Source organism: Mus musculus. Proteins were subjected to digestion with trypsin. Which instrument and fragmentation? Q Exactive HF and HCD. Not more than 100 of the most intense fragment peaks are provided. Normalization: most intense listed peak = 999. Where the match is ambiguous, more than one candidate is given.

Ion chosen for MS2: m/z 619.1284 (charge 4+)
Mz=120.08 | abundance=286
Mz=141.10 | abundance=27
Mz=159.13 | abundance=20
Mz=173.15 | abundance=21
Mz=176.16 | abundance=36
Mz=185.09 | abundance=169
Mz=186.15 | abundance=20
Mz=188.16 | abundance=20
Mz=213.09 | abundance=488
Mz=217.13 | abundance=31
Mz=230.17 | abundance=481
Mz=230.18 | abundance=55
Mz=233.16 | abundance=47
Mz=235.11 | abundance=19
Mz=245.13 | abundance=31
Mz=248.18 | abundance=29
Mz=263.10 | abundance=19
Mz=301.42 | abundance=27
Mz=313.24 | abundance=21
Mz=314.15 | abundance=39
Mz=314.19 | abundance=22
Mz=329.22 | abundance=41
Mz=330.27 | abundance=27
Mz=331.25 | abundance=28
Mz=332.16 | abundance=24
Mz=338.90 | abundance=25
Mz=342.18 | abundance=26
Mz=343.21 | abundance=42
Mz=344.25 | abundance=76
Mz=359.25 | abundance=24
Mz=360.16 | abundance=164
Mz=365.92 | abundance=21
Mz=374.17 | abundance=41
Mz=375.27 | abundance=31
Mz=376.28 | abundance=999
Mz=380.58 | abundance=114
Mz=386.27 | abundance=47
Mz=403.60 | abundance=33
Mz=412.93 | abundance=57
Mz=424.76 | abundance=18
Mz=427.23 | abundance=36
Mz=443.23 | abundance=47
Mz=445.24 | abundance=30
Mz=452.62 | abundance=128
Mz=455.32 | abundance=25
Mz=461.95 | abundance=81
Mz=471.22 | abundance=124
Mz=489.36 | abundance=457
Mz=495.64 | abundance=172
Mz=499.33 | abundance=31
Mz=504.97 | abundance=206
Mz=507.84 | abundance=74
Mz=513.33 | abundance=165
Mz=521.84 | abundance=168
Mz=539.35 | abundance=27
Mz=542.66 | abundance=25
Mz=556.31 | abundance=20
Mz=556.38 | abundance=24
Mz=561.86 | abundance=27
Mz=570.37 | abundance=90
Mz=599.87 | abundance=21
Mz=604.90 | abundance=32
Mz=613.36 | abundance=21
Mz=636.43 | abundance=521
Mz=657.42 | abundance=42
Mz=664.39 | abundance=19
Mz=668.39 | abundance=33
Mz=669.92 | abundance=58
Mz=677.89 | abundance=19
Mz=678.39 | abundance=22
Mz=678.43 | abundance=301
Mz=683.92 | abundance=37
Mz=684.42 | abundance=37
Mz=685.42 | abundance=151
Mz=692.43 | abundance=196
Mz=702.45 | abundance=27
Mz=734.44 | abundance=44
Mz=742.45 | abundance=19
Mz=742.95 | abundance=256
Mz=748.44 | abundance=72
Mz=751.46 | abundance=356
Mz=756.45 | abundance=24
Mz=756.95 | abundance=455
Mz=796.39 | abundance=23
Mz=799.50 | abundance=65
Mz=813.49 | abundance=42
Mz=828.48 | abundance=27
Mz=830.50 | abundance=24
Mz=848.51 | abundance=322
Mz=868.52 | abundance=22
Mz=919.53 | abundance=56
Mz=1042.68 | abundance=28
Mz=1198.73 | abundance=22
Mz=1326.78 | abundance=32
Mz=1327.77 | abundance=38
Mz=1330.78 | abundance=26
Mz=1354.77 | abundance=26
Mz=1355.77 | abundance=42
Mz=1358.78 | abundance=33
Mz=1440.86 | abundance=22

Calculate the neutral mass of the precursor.
It comes to 2472.484 Da, via (m/z − 1.00728) × 4.

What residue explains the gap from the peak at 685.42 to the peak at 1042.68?
Observed difference: 357.26. Matching residue: lysine (K) with a TMT 6/10/11-plex tag. Residue mass: 357.26.

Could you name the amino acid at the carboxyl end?
K, that is, lysine.

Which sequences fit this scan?
1) (tmt)-RGIEK(tmt)PPFELPDFIK(tmt)	firm

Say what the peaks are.
immonium F 120.08 | internal PD-CO 185.09 | internal PD 213.09 | internal PF-CO 217.13 | cleaved tag 230.17 | internal DF-CO 235.11 | internal PF 245.13 | internal DF 263.10 | internal PPF 342.18 | b4++ 343.21 | y1-NH3 359.25 | internal PDF 360.16 | internal PFE 374.17 | y1 376.28 | b6+++ 380.58 | b1 386.27 | b7+++ 412.93 | y5++ 424.76 | internal K(tmt)P 455.32 | b8+++ 461.95 | internal PPFE 471.22 | y2 489.36 | b9+++ 504.97 | b5-NH3++ 513.33 | b5++ 521.84 | b3-NH3 539.35 | b10+++ 542.66 | b3 556.38 | b6-NH3++ 561.86 | b6++ 570.37 | b12+++ 613.36 | y3 636.43 | internal GIEK(tmt) 657.42 | b4-NH3 668.39 | b8-NH3++ 683.92 | b8-NH3++ isotope 684.42 | b4 685.42 | b8++ 692.43 | b9-NH3++ 748.44 | y4 751.46 | b9++ 756.95 | b10++ 813.49 | y5-H2O 830.50 | y5 848.51 | b12++ 919.53 | b5 1042.68

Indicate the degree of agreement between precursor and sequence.
The m/z calculates to 619.1251, so the error is +5.3 ppm.